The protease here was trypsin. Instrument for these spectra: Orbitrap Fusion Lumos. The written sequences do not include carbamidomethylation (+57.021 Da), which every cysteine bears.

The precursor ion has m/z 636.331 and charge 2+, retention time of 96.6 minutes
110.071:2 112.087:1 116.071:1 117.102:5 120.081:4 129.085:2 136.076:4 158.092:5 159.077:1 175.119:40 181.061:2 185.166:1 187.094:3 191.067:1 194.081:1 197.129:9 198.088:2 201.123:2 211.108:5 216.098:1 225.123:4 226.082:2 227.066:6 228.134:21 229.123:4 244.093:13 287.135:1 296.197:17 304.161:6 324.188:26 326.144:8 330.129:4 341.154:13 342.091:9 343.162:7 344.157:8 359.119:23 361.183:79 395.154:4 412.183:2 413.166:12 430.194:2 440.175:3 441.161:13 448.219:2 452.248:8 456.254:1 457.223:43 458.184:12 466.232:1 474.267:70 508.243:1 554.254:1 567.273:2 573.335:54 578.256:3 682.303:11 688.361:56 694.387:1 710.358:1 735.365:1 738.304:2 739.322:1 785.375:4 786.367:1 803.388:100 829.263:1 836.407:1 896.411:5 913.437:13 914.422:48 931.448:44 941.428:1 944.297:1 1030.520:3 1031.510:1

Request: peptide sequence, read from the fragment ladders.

Precursor record: m/z 636.331 | charge 2+ | neutral mass 1270.647 Da.

y series, reading in from the C-terminus, initial value water plus a proton (19.018):
y1 175.119: +156.101 = R
y2 304.161: +129.042 = E
y3 361.183: +57.022 = G
y4 474.267: +113.084 = L/I
y5 573.335: +99.068 = V
y6 688.361: +115.026 = D
y7 803.388: +115.027 = D
y8 931.448: +128.060 = Q
y9 1030.520: +99.072 = V
Gap from the last y ion to MH+: 241.13 = tentatively L/I + Q, order unknown

Putting the steps together: <241.13>VQDDVLGER. This is not a full sequence. L = Leu or Ile.

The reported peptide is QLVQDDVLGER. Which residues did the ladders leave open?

The gap of 241.13 is QL, calculated 241.143.
Its calculated mass is 1270.652 Da, and the precursor gives 1270.647.

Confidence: confident
Fragment assignments:
112.087	imm(R-NH3)
158.092	y1-NH3+
175.119	y1+
216.098	internal QD-CO
225.123	b2-NH3+
228.134	internal VQ
244.093	internal QD
287.135	y2-NH3+
304.161	y2+
324.188	b3-NH3+
330.129	internal DDV
343.162	internal VQD
344.157	y3-NH3+
359.119	internal QDD
361.183	y3+
452.248	b4-NH3+
456.254	y4-H2O+
457.223	y8-H2O++
458.184	internal VQDD
466.232	y8++
474.267	y4+
567.273	b5-NH3+
573.335	y5+
682.303	b6-NH3+
688.361	y6+
785.375	y7-H2O+
786.367	y7-NH3+
803.388	y7+
913.437	y8-H2O+
914.422	y8-NH3+
931.448	y8+
1030.520	y9+